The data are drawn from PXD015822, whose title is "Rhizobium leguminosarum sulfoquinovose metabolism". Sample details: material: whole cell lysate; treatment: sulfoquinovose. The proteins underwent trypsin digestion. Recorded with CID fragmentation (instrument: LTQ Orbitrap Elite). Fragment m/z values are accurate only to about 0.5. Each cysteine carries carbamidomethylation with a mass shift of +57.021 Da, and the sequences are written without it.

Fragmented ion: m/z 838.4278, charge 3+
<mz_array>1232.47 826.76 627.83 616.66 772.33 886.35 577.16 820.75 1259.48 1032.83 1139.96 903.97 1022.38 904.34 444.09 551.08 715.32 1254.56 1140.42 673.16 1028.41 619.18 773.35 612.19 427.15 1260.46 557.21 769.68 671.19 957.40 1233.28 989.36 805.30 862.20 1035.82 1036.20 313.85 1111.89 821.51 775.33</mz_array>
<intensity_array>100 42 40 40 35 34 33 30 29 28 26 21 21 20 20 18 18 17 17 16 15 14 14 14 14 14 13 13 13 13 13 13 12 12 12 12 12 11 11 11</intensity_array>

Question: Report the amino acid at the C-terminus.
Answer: R = arginine.

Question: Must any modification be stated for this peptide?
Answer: Nope.

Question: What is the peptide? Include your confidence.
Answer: FSGGTSGLSIGHASPEAANGGTIGLVR
Posterior probability: 0.99
Alternatives: none close

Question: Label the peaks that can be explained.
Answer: 444.09 y4, 557.21 y5, 715.32 y7, 772.33 y8, 886.35 y9, 957.40 y10, 1028.41 y11, 1254.56 y13, 627.83 y13++, 671.19 y14++, 775.33 y16++, 903.97 y19++, 989.36 y21++, 1032.83 y22++, 1139.96 y25++, 551.08 b12++, 1259.48 b14, 1035.82 b23++, 427.15 y4-NH3, 805.30 b18-H2O++, 773.35 y8 M+1, 1260.46 b14 M+1

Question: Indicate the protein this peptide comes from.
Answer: Dihydroxy-acid dehydratase (ilvD, B5ZZ62, Rhizobium leguminosarum), residues 516 to 542; it is shared, with other genes numbering 1.

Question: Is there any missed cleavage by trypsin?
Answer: Count: 0.

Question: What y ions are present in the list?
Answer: y4, y5, y7, y8, y9, y10, y11, y13, y14, y16, y19, y21, y22 and y25.

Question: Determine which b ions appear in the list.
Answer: b12, b14 and b23.